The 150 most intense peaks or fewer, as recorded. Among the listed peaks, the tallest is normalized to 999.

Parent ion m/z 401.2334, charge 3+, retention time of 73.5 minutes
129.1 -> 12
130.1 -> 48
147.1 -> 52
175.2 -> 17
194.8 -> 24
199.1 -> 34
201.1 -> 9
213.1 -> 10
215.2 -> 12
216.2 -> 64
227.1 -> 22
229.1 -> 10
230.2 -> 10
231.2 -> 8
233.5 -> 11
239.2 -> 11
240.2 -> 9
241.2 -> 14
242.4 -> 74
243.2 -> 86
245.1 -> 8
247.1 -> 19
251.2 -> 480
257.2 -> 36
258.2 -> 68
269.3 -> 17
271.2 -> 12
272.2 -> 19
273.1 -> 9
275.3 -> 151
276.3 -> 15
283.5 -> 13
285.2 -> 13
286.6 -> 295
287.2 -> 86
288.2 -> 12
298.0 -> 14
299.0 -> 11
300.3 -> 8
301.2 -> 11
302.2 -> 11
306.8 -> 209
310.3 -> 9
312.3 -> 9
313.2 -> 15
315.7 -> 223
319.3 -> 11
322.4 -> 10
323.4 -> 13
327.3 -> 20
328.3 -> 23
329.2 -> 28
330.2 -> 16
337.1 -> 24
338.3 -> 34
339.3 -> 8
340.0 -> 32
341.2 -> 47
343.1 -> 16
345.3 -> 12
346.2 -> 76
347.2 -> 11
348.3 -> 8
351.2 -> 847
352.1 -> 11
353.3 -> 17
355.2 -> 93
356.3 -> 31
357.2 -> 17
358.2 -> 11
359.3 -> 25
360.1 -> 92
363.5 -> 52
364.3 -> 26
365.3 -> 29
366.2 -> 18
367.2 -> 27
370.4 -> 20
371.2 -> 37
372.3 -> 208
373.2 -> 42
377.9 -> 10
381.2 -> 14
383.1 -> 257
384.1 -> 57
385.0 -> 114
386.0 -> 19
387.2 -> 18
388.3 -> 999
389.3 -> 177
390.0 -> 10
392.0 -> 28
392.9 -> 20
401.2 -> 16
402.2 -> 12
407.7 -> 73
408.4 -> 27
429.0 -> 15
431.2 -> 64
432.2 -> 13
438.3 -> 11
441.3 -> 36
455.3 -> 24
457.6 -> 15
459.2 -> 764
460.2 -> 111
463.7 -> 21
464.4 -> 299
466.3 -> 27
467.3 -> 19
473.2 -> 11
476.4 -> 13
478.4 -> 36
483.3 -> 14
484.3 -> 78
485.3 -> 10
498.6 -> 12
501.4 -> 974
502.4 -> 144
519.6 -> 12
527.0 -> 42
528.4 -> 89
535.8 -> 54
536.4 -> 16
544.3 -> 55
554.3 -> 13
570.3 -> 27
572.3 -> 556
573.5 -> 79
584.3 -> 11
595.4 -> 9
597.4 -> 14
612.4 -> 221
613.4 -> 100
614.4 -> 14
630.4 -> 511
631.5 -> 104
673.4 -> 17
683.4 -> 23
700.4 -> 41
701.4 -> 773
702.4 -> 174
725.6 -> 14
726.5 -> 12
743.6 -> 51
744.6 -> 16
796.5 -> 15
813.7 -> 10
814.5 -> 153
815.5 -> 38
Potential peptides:
  MDVILELLQK | confident, 99%
Modifications: none | Chemical formula: C54H96N12O16S | Mass error: -0.4 ppm | Explained intensity: 77% | Cleavages seen: 9 of 9 | Observed mass: 1200.678 Da | Stretches of unproven order: none
What each peak is: y1-NH3 (130.1), y1 (147.1), y4++ (251.2), y2-H2O (257.2), y2-NH3 (258.2), y2 (275.3), b5++ (286.6), y5-H2O++ (306.8), y5++ (315.7), b3 (346.2), b6++ (351.2), y3-NH3 (371.2), y6++ (372.3), y3 (388.3), y3 iso1 (389.3), b7++ (407.7), b4-H2O (441.3), b4 (459.2), b4 iso1 (460.2), b8++ (464.4), y8++ (478.4), y4-NH3 (484.3), y4-NH3 iso1 (485.3), y4 (501.4), y4 iso1 (502.4), b9++ (528.4), y9++ (535.8), b5 (572.3), b5 iso1 (573.5), y5-H2O (612.4), y5-H2O iso1 (613.4), y5 (630.4), y5 iso1 (631.5), b6-H2O (683.4), b6 (701.4), b6 iso1 (702.4), y6 (743.6), y6 iso1 (744.6), b7 (814.5), b7 iso1 (815.5)

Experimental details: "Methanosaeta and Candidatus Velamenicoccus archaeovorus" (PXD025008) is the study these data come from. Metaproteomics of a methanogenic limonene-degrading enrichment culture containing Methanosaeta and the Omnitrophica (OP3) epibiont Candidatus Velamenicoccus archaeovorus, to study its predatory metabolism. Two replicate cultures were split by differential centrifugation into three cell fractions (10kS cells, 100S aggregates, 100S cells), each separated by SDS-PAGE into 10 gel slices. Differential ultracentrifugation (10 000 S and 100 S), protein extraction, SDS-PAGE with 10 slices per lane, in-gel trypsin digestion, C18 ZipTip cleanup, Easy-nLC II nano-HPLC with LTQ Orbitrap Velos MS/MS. Conditions of this sample: run type: fraction series; organism: Methanosaeta and Candidatus Velamenicoccus archaeovorus (enrichment culture); material: cells; medium: methanogenic medium with limonene as carbon source; fraction: gel slice 10. Protein digestion was performed with trypsin. How were the spectra acquired? On LTQ Orbitrap Velos, using CID. Low-resolution MS/MS; allow 0.5 m/z on fragment masses.